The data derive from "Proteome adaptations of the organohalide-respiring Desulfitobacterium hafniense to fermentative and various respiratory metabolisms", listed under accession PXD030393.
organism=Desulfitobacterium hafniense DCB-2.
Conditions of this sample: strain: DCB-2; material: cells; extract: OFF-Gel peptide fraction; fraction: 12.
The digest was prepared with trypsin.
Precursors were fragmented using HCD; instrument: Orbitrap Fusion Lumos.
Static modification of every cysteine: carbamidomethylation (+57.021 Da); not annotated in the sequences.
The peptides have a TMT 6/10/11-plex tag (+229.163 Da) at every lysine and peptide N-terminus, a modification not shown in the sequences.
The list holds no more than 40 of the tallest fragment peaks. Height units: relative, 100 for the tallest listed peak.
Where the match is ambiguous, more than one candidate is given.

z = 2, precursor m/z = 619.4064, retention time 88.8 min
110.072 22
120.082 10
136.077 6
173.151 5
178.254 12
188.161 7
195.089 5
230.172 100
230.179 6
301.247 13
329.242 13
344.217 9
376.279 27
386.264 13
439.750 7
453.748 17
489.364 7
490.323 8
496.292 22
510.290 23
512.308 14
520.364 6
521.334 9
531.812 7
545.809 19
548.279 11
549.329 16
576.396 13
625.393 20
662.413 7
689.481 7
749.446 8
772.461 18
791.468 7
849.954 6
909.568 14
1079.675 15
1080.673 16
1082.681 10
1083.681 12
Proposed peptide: VGYISLK (prob. 0.99)
Calculated mass: 1236.7848 Da
Bonds covered: 6 of 6
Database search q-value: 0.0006
Protein's organism: Desulfitobacterium hafniense
Observed mass: 1236.798 Da
Peaks accounted for: 136.077 Imm-Y, 230.172 intact tag, 301.247 a1, 329.242 b1, 376.279 y1, 386.264 b2, 489.364 y2, 521.334 a3, 549.329 b3, 576.396 y3, 662.413 b4, 689.481 y4, 749.446 b5, 909.568 y6